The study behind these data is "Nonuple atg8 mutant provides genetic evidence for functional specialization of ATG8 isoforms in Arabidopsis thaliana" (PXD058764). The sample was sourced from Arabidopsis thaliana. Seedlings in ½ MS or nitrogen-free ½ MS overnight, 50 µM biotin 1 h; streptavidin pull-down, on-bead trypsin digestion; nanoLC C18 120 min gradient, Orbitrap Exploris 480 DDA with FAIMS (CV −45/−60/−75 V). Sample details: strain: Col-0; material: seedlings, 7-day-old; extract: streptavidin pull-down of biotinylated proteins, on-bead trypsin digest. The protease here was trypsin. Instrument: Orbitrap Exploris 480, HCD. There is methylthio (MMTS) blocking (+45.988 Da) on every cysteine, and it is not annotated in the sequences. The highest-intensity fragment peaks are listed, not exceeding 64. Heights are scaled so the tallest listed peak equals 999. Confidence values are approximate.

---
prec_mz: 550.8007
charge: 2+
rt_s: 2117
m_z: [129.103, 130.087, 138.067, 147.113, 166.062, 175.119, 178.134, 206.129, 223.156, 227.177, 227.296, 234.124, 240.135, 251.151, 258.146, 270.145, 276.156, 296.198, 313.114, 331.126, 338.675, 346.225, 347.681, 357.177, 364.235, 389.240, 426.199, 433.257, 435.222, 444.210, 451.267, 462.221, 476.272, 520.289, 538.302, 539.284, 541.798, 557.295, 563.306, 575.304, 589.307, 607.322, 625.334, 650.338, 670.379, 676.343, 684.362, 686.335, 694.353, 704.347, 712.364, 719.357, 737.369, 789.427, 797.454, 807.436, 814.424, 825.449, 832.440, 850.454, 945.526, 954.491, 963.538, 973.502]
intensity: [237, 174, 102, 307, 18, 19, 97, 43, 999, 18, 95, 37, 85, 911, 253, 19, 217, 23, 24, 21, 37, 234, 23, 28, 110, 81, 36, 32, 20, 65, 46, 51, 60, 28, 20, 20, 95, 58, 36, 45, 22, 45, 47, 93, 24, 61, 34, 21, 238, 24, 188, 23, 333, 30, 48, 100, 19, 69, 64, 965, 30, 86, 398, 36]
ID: HLLSSSSIEK
Probability correct: 0.99
Close rivals: n/a
Mods: none; Chemical formula: C47H81N13O17; Calculated monoisotopic mass: 1099.5873 Da; Precursor error: -0.4 ppm; Measured neutral mass: 1099.587 Da
Labelled peaks: 147.11 y1+; 276.16 y2+; 389.24 y3+; 476.27 y4+; 563.31 y5+; 650.34 y6+; 737.37 y7+; 850.45 y8+; 963.54 y9+; 251.15 b2+; 364.24 b3+; 451.27 b4+; 538.30 b5+; 625.33 b6+; 712.36 b7+; 825.45 b8+; 954.49 b9+; 129.10 y1-H2O+; 130.09 y1-NH3+; 258.15 y2-H2O+; 719.36 y7-H2O+; 832.44 y8-H2O+; 945.53 y9-H2O+; 346.23 b3-H2O+; 433.26 b4-H2O+; 520.29 b5-H2O+; 607.32 b6-H2O+; 694.35 b7-H2O+; 347.68 b7-H2O++; 807.44 b8-H2O+; 223.16 a2+; 797.45 a8+; 541.80 precursor-H2O++; 227.18 internal-LL